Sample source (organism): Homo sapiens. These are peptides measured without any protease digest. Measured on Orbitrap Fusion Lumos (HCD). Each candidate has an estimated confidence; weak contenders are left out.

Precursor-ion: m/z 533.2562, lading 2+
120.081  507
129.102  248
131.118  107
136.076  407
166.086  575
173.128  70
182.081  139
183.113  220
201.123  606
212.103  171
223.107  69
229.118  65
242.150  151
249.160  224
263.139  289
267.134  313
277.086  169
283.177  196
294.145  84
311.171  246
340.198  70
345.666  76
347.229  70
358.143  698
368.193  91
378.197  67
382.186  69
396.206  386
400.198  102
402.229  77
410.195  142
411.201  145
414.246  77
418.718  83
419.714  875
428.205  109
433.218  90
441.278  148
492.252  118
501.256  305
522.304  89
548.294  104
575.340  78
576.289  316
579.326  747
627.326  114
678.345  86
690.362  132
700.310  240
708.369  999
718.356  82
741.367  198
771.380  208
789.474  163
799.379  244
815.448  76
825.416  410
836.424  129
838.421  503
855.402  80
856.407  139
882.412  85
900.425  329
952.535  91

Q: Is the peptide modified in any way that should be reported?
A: Affirmative: cyclisation to pyroglutamate on the N-terminus and oxidation on M3.

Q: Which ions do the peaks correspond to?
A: 120.081 -> imm(F); 166.086 -> y1+; 183.113 -> a2+; 267.134 -> y2+; 294.145 -> b3-CH4SO+; 358.143 -> b3+; 396.206 -> y7-CH4SO++; 414.246 -> int GRVT; 428.205 -> y7++; 501.256 -> prec-CH4SO++; 522.304 -> y4+; 579.326 -> y5+; 690.362 -> y6-H2O+; 700.310 -> b6+; 708.369 -> y6+; 771.380 -> a7+; 799.379 -> b7+; 836.424 -> b8-CH4SO+; 855.402 -> y7+; 882.412 -> b8-H2O+; 900.425 -> b8+

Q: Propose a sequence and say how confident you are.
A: [-17.0265]-QVM[+15.9949]EGRVTF (99%)